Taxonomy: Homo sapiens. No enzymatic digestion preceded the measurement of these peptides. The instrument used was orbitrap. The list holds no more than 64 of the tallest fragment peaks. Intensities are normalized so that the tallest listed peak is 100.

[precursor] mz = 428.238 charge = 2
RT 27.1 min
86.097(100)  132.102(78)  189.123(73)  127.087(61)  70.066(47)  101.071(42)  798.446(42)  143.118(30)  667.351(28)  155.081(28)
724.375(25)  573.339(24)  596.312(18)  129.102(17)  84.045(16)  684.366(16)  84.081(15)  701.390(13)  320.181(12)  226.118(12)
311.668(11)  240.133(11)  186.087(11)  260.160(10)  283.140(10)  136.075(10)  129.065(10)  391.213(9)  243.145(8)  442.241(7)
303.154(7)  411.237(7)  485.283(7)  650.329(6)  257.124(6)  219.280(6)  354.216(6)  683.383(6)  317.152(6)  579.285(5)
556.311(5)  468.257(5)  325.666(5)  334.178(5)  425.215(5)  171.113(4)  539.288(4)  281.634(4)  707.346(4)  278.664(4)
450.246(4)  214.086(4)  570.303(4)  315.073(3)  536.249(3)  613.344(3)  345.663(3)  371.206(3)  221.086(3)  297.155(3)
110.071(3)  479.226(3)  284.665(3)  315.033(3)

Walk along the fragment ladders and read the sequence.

The uncharged mass of the precursor at m/z 428.238 (2+) is 854.461 Da.

For the y series, read from the C-terminus and start from water plus a proton (19.018):
y1 132.102: +113.084 = L/I
y2 189.123: +57.021 = G
y3 260.160: +71.037 = A
y? 573.339: +313.179 = residues not identified by this step
y? 701.390: +128.051 = Q
y? 798.446: +97.056 = P
Whole peptide (MH+) minus the last y ion: 57.02 = G

b ions read from the N-terminal end; the starting point is a proton (1.007):
b2 155.081: +154.074 = a gap consistent with G + P
b3 283.140: +128.059 = Q
b4 411.237: +128.097 = K
b5 468.257: +57.020 = G
b6 596.312: +128.055 = Q
b7 667.351: +71.039 = A
b8 724.375: +57.024 = G
Beyond the last b ion, up to the whole peptide (MH+, less water): 113.08 = L/I

Result: GPQKGQAGL, 854.461 Da (calculated). These steps cannot tell L from I.

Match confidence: very high, 99%
Peak labels:
70.066: immonium P
84.045: immonium Q-NH3
84.081: immonium K-NH3
86.097: immonium L/I
101.071: immonium Q
127.087: a2
129.065: AG internal
132.102: y1
155.081: b2
171.113: y2-H2O
186.087: GQ internal
189.123: y2
226.118: b5-NH3 2+
257.124: GQA internal
260.160: y3
283.140: b3
325.666: b7-NH3 2+
334.178: b7 2+
354.216: PQK internal
391.213: y8-NH3 2+
411.237: b4
442.241: QKGQ internal
450.246: b5-H2O
468.257: b5
556.311: y6-NH3
573.339: y6
579.285: b6-NH3
596.312: b6
650.329: b7-NH3
667.351: b7
684.366: y7-NH3
701.390: y7
707.346: b8-NH3
724.375: b8
798.446: y8